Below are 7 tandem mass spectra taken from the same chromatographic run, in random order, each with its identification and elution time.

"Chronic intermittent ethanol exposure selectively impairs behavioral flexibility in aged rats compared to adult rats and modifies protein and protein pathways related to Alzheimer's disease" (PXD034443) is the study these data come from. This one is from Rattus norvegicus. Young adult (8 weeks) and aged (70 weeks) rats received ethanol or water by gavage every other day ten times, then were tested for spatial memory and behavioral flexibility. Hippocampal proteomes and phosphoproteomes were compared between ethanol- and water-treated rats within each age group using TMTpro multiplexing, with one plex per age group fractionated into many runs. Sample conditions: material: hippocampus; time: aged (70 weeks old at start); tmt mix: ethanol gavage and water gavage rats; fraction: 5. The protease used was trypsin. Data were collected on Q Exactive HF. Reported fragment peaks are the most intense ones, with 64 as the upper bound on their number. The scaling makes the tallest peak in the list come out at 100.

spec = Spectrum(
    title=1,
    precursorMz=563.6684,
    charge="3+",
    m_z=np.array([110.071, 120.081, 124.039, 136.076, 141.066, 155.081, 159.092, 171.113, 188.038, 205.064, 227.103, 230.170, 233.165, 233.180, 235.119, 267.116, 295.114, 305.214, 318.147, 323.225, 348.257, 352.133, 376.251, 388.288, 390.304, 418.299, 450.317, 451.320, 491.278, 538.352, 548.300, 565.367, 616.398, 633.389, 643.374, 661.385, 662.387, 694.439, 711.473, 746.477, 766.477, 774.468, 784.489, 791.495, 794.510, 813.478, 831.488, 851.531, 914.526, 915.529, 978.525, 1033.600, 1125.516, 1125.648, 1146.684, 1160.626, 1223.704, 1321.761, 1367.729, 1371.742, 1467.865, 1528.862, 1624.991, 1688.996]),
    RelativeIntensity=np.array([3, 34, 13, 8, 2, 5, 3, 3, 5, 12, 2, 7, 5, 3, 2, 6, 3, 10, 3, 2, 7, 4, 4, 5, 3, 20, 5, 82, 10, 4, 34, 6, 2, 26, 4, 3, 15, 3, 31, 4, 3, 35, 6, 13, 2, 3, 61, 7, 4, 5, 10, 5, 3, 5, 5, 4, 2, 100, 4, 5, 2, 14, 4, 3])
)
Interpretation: [TMTpro]-ADGLLGM[Oxidation]FLK[TMTpro] - almost certain
Fragment ions: {"451.320": "y1", "711.473": "y3", "915.529": "y5", "376.251": "b1", "491.278": "b2", "548.300": "b3", "661.385": "b4", "774.468": "b5", "831.488": "b6", "978.525": "b7", "794.510": "y4-CH4SO", "851.531": "y5-CH4SO", "643.374": "b4-H2O", "813.478": "b6-H2O", "914.526": "b7-CH4SO", "348.257": "a1", "633.389": "a4", "746.477": "a5", "1688.996": "precursor", "171.113": "int(GL)", "205.064": "int(GM[Oxidation])", "318.147": "int(LGM[Oxidation])", "352.133": "int(GM[Oxidation]F)", "120.081": "Imm-F", "305.214": "whole tag"}
Elution time: 91.8 minutes

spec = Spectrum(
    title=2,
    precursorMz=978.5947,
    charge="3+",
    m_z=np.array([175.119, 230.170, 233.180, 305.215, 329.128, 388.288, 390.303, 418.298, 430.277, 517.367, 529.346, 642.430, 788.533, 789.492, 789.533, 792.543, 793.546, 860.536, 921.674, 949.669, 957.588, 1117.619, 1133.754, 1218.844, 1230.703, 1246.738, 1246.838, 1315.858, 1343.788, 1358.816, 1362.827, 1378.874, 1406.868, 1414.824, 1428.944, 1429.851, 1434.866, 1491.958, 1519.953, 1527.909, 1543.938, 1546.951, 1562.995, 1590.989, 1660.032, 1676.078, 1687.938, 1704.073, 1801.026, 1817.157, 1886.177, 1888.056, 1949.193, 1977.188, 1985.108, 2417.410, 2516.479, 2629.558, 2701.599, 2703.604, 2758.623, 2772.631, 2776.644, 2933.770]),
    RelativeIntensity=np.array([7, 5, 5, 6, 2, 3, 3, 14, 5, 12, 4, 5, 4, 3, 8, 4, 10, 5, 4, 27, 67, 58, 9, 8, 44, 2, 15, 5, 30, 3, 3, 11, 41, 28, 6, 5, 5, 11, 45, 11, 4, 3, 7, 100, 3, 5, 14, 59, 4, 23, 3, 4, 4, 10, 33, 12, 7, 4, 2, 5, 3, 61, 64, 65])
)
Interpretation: [TMTpro]-LVK[TMTpro]PSLC[Carbamidomethyl]LALLC[Carbamidomethyl]PAFLVGVVR - almost certain
Fragment ions: {"175.119": "y1", "430.277": "y4", "529.346": "y5", "642.430": "y6", "789.492": "y7", "860.536": "y8", "957.588": "y9", "1117.619": "y10", "1230.703": "y11", "1343.788": "y12", "1414.824": "y13", "1527.909": "y14", "1687.938": "y15", "1801.026": "y16", "1888.056": "y17", "1985.108": "y18", "2417.410": "y19", "2516.479": "y20", "418.298": "b1", "517.367": "b2", "949.669": "b3", "1133.754": "b5", "1246.838": "b6", "1406.868": "b7", "1519.953": "b8", "1590.989": "b9", "1704.073": "b10", "1817.157": "b11", "1977.188": "b12", "390.303": "a1", "921.674": "a3", "1218.844": "a6", "1378.874": "a7", "1491.958": "a8", "1562.995": "a9", "1676.078": "a10", "1949.193": "a12", "2933.770": "precursor", "329.128": "int(C[Carbamidomethyl]PA)", "305.215": "whole tag"}
Elution time: 103.1 minutes

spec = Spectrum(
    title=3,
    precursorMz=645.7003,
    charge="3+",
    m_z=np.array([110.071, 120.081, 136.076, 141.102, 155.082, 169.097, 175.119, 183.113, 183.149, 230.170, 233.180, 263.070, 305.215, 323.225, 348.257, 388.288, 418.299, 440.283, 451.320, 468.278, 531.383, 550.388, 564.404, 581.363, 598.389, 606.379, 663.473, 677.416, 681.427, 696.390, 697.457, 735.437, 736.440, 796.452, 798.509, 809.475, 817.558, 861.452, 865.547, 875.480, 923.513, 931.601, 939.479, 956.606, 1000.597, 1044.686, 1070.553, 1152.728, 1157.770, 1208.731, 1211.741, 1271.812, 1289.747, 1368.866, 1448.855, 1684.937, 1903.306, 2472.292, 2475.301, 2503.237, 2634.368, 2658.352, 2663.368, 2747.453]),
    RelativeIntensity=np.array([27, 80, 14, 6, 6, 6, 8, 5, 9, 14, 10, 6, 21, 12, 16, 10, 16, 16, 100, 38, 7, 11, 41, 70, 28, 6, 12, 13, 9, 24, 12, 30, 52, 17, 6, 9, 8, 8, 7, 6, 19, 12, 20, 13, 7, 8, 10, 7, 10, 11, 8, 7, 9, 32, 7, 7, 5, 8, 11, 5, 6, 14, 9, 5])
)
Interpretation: [TMTpro]-LYDLNM[Oxidation]PAFVK[TMTpro] - almost certain
Fragment ions: {"451.320": "y1", "550.388": "y2", "697.457": "y3", "865.547": "y5", "418.299": "b1", "581.363": "b2", "696.390": "b3", "809.475": "b4", "923.513": "b5", "1070.553": "b6", "120.081": "Imm-F", "136.076": "Imm-Y", "305.215": "whole tag"}
Elution time: 81.2 minutes

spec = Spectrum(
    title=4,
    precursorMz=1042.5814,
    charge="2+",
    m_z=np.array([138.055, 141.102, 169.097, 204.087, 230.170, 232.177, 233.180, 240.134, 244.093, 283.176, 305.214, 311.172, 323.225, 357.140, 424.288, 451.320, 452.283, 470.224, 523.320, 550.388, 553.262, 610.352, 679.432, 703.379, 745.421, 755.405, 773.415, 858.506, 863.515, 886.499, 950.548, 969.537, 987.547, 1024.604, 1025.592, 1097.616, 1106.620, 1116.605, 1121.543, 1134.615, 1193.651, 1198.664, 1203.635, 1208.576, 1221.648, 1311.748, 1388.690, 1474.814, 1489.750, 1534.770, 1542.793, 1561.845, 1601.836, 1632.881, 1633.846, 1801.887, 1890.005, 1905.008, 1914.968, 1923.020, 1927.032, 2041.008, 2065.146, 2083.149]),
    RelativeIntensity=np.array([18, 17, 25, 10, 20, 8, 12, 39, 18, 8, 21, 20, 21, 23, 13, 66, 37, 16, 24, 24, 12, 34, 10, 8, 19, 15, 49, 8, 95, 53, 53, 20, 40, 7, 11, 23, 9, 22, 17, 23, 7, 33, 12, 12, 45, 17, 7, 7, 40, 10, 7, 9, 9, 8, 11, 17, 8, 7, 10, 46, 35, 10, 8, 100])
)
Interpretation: [TMTpro]-FASYLTFSPSEVK[TMTpro] - almost certain
Fragment ions: {"451.320": "y1", "550.388": "y2", "679.432": "y3", "863.515": "y5", "950.548": "y6", "1097.616": "y7", "1198.664": "y8", "1311.748": "y9", "1474.814": "y10", "1561.845": "y11", "1632.881": "y12", "452.283": "b1", "523.320": "b2", "610.352": "b3", "773.415": "b4", "886.499": "b5", "987.547": "b6", "1134.615": "b7", "1221.648": "b8", "1534.770": "b11", "1633.846": "b12", "755.405": "b4-H2O", "969.537": "b6-H2O", "1116.605": "b7-H2O", "1203.635": "b8-H2O", "424.288": "a1", "745.421": "a4", "858.506": "a5", "1106.620": "a7", "1193.651": "a8", "305.214": "whole tag"}
Elution time: 88.9 minutes

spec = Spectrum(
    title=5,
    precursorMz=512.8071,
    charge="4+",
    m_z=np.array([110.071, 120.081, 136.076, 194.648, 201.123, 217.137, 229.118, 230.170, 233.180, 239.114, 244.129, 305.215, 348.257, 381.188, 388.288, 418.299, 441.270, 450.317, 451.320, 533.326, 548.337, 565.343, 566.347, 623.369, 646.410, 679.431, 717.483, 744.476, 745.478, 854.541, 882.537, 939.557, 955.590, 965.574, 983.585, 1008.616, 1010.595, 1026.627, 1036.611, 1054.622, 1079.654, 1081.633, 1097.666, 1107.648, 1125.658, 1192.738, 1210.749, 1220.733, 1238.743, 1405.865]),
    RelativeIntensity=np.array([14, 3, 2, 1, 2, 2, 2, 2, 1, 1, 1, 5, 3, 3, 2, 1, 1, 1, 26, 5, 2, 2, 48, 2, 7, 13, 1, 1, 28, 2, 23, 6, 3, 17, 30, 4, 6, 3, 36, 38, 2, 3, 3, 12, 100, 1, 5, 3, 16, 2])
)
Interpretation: [TMTpro]-LDLVHTAALMLDK[TMTpro] - almost certain
Fragment ions: {"451.320": "y1", "566.347": "y2", "679.431": "y3", "418.299": "b1", "533.326": "b2", "646.410": "b3", "745.478": "b4", "882.537": "b5", "983.585": "b6", "1054.622": "b7", "1125.658": "b8", "1238.743": "b9", "548.337": "y2-H2O", "965.574": "b6-H2O", "1036.611": "b7-H2O", "1107.648": "b8-H2O", "1220.733": "b9-H2O", "717.483": "a4", "854.541": "a5", "955.590": "a6", "1026.627": "a7", "1097.666": "a8", "1210.749": "a9", "201.123": "int(DL-CO)", "229.118": "int(DL)", "239.114": "int(HT)", "244.129": "int(TAA)", "381.188": "int(HTAA)", "110.071": "Imm-H", "305.215": "whole tag"}
Elution time: 93.5 minutes

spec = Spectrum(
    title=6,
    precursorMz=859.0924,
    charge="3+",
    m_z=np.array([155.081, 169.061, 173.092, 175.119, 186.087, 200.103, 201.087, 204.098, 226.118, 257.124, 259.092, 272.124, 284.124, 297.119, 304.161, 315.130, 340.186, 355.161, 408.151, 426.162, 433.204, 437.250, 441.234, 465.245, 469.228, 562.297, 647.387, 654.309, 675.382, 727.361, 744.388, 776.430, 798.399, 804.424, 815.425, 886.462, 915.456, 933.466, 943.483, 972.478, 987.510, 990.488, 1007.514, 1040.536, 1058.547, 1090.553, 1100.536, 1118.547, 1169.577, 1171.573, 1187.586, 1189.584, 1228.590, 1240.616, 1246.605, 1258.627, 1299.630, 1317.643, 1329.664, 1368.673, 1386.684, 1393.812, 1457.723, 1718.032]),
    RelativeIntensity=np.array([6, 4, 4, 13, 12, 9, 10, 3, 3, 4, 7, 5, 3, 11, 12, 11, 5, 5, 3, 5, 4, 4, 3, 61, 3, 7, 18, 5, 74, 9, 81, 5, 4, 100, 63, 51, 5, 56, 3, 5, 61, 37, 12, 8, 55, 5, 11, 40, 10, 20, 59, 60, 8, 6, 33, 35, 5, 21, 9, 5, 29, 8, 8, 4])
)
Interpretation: [TMTpro]-C[Carbamidomethyl]PLEEGQAGAAEATAAPTLEER - almost certain
Fragment ions: {"175.119": "y1", "304.161": "y2", "433.204": "y3", "744.388": "y6", "815.425": "y7", "886.462": "y8", "987.510": "y9", "1058.547": "y10", "1187.586": "y11", "1258.627": "y12", "1329.664": "y13", "1386.684": "y14", "1457.723": "y15", "465.245": "b1", "562.297": "b2", "675.382": "b3", "804.424": "b4", "933.466": "b5", "990.488": "b6", "1118.547": "b7", "1189.584": "b8", "1246.605": "b9", "1317.643": "b10", "727.361": "y6-NH3", "798.399": "y7-NH3", "1040.536": "y10-H2O", "1169.577": "y11-H2O", "1240.616": "y12-H2O", "1368.673": "y14-H2O", "915.456": "b5-H2O", "972.478": "b6-H2O", "1100.536": "b7-H2O", "1171.573": "b8-H2O", "1228.590": "b9-H2O", "1299.630": "b10-H2O", "437.250": "a1", "647.387": "a3", "776.430": "a4", "1090.553": "a7", "155.081": "int(AT-H2O)", "173.092": "int(AT)", "186.087": "int(GQ)", "200.103": "int(QA)", "201.087": "int(AE)", "257.124": "int(GQA)", "259.092": "int(EE)", "272.124": "int(AAE)", "297.119": "int(EGQ-H2O)", "315.130": "int(EGQ)", "340.186": "int(PLE)", "441.234": "int(PTLE)", "469.228": "int(PLEE)", "654.309": "int(PLEEGQ)"}
Elution time: 60.2 minutes

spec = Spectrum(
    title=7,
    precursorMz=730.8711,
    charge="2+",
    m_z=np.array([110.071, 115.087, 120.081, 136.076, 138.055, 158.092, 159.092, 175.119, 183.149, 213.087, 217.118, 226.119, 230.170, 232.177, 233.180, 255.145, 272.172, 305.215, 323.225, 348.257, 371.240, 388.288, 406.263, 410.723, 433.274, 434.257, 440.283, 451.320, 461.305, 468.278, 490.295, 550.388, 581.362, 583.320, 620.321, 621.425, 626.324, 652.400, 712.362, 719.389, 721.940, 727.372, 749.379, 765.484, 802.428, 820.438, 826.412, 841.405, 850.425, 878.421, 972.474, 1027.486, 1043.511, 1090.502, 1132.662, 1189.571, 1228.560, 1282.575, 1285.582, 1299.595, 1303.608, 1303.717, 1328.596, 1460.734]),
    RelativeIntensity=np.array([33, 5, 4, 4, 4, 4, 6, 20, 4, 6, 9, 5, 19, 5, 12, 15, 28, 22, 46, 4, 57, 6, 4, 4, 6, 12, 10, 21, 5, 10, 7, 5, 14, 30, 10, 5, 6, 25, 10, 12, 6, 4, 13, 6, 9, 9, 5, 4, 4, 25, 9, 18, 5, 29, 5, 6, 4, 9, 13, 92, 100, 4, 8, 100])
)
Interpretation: [TMTpro]-EWEEPDVPR - almost certain
Fragment ions: {"175.119": "y1", "272.172": "y2", "371.240": "y3", "583.320": "y5", "712.362": "y6", "841.405": "y7", "1027.486": "y8", "434.257": "b1", "749.379": "b3", "878.421": "b4", "1090.502": "b6", "1189.571": "b7", "158.092": "y1-NH3", "255.145": "y2-NH3", "406.263": "a1", "850.425": "a4", "1460.734": "precursor", "159.092": "Imm-W", "305.215": "whole tag"}
Elution time: 52.6 minutes